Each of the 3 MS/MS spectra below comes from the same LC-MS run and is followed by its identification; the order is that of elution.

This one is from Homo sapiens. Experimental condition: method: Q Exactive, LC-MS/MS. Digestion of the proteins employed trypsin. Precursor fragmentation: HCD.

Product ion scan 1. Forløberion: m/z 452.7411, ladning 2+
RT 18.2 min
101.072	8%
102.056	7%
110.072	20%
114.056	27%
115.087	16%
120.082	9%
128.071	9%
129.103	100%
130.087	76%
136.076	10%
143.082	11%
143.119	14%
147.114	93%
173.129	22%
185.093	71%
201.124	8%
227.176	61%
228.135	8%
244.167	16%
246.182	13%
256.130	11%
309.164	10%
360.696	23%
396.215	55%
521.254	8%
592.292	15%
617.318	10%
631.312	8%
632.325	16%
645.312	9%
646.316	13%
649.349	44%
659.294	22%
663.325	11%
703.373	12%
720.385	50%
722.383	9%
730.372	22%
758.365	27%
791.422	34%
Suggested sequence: (+42.01)-AAAC(+57.02)RSVK - firm, 98%
Chemical formula: C36H65N13O12S | Theoretical neutral mass: 903.4596 Da | Protein's organism: Homo sapiens | Precursor neutral mass: 903.468 Da
Fragment matches: [(147.114, "y1"), (246.182, "y2"), (649.349, "y5"), (720.385, "y6"), (360.696, "y6^2"), (791.422, "y7"), (396.215, "y7^2"), (114.056, "b1"), (185.093, "b2"), (256.130, "b3"), (659.294, "b6"), (758.365, "b7"), (129.103, "y1-H2O"), (130.087, "y1-NH3"), (632.325, "y5-NH3"), (228.135, "a3"), (730.372, "a7"), (115.087, "AA-CO internal"), (143.082, "AA internal")]

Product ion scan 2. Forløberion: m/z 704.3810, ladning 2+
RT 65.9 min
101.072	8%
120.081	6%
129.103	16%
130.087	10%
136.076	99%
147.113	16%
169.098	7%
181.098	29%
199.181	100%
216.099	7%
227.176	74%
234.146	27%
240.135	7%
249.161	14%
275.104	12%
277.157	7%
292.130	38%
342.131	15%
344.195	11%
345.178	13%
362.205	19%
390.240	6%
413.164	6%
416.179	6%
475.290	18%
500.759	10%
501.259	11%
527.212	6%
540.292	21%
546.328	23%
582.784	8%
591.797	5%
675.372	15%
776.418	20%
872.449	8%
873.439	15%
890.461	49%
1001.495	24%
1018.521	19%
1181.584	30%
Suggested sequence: ILYQNTEALQSK - firm, 99%
Chemical formula: C62H102N16O21 | Theoretical neutral mass: 1406.7405 Da | Protein's organism: Homo sapiens | Precursor neutral mass: 1406.747 Da
Fragment matches: [(147.113, "y1"), (234.146, "y2"), (362.205, "y3"), (475.290, "y4"), (546.328, "y5"), (675.372, "y6"), (776.418, "y7"), (890.461, "y8"), (1018.521, "y9"), (1181.584, "y10"), (227.176, "b2"), (390.240, "b3"), (129.103, "y1-H2O"), (130.087, "y1-NH3"), (344.195, "y3-H2O"), (345.178, "y3-NH3"), (872.449, "y8-H2O"), (873.439, "y8-NH3"), (1001.495, "y9-NH3"), (500.759, "y9-H2O^2"), (582.784, "y10-NH3^2"), (199.181, "a2"), (216.099, "NT internal"), (249.161, "LY-CO internal"), (277.157, "LY internal"), (292.130, "YQ internal"), (416.179, "NTEA internal"), (101.072, "imm(Q)"), (136.076, "imm(Y)"), (501.259, "y9-H2O^2 M+1")]

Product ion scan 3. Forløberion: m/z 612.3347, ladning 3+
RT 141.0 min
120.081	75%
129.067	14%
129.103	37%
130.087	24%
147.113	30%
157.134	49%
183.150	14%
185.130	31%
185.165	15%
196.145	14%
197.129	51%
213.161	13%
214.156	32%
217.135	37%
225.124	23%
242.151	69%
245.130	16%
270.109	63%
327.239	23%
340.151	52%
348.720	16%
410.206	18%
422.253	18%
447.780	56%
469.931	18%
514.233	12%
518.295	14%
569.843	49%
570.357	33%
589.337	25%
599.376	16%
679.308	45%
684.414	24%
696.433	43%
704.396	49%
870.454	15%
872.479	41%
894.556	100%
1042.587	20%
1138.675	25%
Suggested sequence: QIDAPGDPFPLNPRGIK - good, 90%
Chemical formula: C83H131N23O24 | Theoretical neutral mass: 1833.9737 Da | Protein's organism: Homo sapiens | Precursor neutral mass: 1833.982 Da
Fragment matches: [(147.113, "y1"), (684.414, "y6"), (894.556, "y8"), (447.780, "y8^2"), (1138.675, "y10"), (569.843, "y10^2"), (704.396, "y13^2"), (242.151, "b2"), (129.103, "y1-H2O"), (130.087, "y1-NH3"), (225.124, "b2-NH3"), (340.151, "b3-NH3"), (410.206, "b4-H2O"), (679.308, "b7-H2O"), (214.156, "a2"), (217.135, "PF-CO internal"), (245.130, "PF internal"), (270.109, "PGD internal"), (514.233, "PGDPF internal"), (120.081, "imm(F)")]